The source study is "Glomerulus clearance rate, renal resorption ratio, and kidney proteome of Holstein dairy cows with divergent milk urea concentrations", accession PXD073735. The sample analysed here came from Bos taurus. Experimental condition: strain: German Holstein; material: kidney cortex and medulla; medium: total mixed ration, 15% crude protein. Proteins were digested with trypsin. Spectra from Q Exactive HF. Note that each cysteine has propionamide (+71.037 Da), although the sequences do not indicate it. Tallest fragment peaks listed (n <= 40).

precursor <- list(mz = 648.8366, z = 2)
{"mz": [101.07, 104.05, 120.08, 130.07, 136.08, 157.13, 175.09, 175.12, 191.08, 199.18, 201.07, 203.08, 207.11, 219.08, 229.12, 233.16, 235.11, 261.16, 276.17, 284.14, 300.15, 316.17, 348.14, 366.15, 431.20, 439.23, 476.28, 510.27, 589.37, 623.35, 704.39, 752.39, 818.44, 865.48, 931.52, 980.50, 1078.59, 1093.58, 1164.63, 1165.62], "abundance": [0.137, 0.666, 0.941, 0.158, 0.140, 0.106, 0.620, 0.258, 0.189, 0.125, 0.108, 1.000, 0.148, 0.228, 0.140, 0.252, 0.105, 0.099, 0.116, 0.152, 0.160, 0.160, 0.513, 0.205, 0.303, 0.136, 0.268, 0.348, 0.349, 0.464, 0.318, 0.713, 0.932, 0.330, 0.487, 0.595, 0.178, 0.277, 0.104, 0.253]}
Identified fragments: 175.12 (y1+), 276.17 (y2+), 476.28 (y4+), 589.37 (y5+), 704.39 (y6+), 818.44 (y7+), 931.52 (y8+), 1078.59 (y9+), 1165.62 (y10+), 219.08 (b2+), 366.15 (b3+), 201.07 (b2-H2O+), 348.14 (b3-H2O+), 191.08 (a2+), 207.11 (internal-SF-CO), 229.12 (internal-DL), 233.16 (internal-FL-CO), 235.11 (internal-SF), 261.16 (internal-FL), 104.05 (immonium M), 120.08 (immonium F)
Top candidate: MSFLNDLTVTR
Est. probability: 99%
Alternatives: n/a
Modified residues: none | Theoretical neutral mass: 1295.6544 Da | Mass error: +3.3 ppm | Intensity explained: 53% | Cleavages seen: 9 of 10 | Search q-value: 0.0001 | Protein: Adipocyte plasma membrane-associated protein (APMAP, Q3T0E5) | Neutral mass: 1295.659 Da | Order taken from the database: T8-V9
Likely also present: MALDIEIATYR/2 at m/z 648.34, with 203.08 (b2+), 316.17 (b3+), 431.20 (b4+), 439.23 (y3+), 510.27 (y4+), 623.35 (y5+), 752.39 (y6+), 865.48 (y7+), 980.50 (y8+), 1164.63 (y10+)